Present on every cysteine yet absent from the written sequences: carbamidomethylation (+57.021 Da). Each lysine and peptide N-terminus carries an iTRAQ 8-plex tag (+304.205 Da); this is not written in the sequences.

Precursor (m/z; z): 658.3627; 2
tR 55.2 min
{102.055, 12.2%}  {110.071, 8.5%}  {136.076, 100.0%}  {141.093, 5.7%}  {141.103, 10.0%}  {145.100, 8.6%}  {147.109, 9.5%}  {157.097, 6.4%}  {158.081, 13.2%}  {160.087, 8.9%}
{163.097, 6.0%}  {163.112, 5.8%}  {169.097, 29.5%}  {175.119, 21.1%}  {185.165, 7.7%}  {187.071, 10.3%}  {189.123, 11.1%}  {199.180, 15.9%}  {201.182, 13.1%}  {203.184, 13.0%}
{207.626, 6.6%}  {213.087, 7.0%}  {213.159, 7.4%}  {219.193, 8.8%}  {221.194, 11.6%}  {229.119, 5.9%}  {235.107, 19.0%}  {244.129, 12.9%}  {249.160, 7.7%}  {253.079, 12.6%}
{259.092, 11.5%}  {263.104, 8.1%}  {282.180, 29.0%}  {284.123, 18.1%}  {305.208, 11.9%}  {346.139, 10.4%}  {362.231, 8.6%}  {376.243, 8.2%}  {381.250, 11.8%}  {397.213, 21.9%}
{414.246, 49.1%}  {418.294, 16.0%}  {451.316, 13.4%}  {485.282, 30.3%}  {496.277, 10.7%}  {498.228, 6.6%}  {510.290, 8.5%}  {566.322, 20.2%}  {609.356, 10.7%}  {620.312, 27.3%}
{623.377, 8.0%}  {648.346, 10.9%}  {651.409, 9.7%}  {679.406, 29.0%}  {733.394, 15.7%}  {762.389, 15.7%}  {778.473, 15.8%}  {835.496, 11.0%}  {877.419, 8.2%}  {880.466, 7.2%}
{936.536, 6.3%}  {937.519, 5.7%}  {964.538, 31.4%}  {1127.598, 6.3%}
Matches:
#1 GFGIVGEYLG: 99%
Modified residues: only the fixed ones | Chemical formula: C55[13C]7H94N13[15N]O17 | Mass error: -1.4 ppm | Explained intensity: 28% | Cleavages seen: 7 of 9 | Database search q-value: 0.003 | Source protein: vitamin-K-epoxide reductase (warfarin-sensitive) (C7M84_018663, A0A3R7LZU9) | Cleavage: one end was not made by the enzyme | Residues whose order the peaks leave open: F2-G3, L9-G10
Peak identities:
y2+ 189.123
b1+ 362.231
b3+ 566.322
b4+ 679.406
b5+ 778.473
b6+ 835.496
b7+ 964.538
b8+ 1127.598
a4+ 651.409
a7+ 936.536
imm(E) 102.055
imm(Y) 136.076

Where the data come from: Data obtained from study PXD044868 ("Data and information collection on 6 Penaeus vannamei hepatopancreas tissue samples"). Derived from Penaeus vannamei. Digest: trypsin. MS/MS acquired on Q Exactive HF.